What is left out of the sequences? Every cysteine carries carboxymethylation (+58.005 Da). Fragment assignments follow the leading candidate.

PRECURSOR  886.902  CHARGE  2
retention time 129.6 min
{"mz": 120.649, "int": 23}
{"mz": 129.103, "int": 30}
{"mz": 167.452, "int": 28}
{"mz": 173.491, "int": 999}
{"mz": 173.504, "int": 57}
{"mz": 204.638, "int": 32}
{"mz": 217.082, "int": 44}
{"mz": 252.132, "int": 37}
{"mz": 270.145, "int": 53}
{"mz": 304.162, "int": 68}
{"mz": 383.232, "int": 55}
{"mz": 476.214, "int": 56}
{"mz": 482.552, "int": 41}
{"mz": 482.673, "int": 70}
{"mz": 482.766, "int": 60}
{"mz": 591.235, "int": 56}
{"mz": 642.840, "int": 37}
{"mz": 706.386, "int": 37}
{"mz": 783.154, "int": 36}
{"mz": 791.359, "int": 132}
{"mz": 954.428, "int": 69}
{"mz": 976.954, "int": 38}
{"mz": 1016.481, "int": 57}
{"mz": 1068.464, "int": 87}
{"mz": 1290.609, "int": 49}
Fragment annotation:
304.162	y2 +ER
476.214	y4 +GD
591.235	y5 +N(+0.98)
791.359	y7 +TV
954.428	y8 +Y
1068.464	y9 +N
217.082	b2 +DT
Plausible peptides: {"DTIDFLNYTVN(+0.98)GDER": 0.99}
Monoisotopic mass: 1771.7901 Da; Bond coverage: 7 of 14; Source protein: Epidermal growth factor receptor kinase substrate 8 (EPS8, Q12929); Location: 389-403; Neutral mass: 1771.789 Da; Order taken from the database: D1-T2, I3-L6, T9-V10, G12-D13, E14-R15

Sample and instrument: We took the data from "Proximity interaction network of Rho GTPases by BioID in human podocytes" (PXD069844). This sample is of Homo sapiens origin. Doxycycline-induced BirA-Rho GTPase, 50 uM biotin 16 h, RIPA lysis, streptavidin pulldown, gel stacking band, trypsin digestion, nanoLC 3 h gradient, Orbitrap Fusion HCD, Mascot search. Sample conditions: material: immortalized podocytes, streptavidin pulldown; treatment: BioID bait Rac1; genotype: nucleotide-free mutant. The digestion used trypsin. What were the spectra measured on? Orbitrap Fusion.